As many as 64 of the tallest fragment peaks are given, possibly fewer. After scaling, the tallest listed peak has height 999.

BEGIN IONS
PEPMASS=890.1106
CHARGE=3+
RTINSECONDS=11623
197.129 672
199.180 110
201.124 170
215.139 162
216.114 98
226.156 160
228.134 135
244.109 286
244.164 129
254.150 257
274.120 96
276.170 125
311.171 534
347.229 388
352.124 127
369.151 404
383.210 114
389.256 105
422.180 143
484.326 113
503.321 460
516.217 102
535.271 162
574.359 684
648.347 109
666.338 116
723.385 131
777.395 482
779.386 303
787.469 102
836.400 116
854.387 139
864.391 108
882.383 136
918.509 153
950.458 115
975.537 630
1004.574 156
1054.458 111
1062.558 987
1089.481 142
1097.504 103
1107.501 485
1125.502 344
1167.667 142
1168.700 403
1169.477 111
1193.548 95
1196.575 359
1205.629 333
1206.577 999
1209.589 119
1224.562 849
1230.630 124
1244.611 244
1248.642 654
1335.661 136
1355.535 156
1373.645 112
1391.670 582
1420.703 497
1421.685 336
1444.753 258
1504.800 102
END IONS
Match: GWVLGEHGDSSVPVWSGMNVAGVSLK
Chance of being right: 0.99
Modifications: none | Calculated mass: 2667.3115 Da | Precursor mass error: -0.6 ppm | Bonds covered: 13 of 25 | Species: Homo sapiens | Order not shown by the fragments: G1-W2, V3-H7, D9-S11, P13-V14, N19-V20, G22-V23, S24-K26
Fragment ions:
mz,ion
1206.577,b12-H2O
1062.558,y11
1224.562,b12
574.359,y6
197.129,internal-VP
1248.642,y12
975.537,y10
1420.703,b14
1107.501,b11-H2O
503.321,y5
347.229,y3
1196.575,b24-NH3^2
1125.502,b11
779.386,b7
244.109,b2
1444.753,y14
201.124,internal-SL
215.139,y4-NH3^2
918.509,y9
228.134,internal-VAG
1230.630,y12-H2O
836.400,b8
383.210,internal-PVW
1097.504,a11
787.469,y8
216.114,a2
274.120,internal-WS

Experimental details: The specimen is from Homo sapiens. Sample details: material: colon mucosa biopsy (sigmoid); clinical group: ulcerative colitis (non-inflamed tissue); method: nanoLC C18, Q Exactive Plus, positive DDA, label-free. Precursors were fragmented using HCD.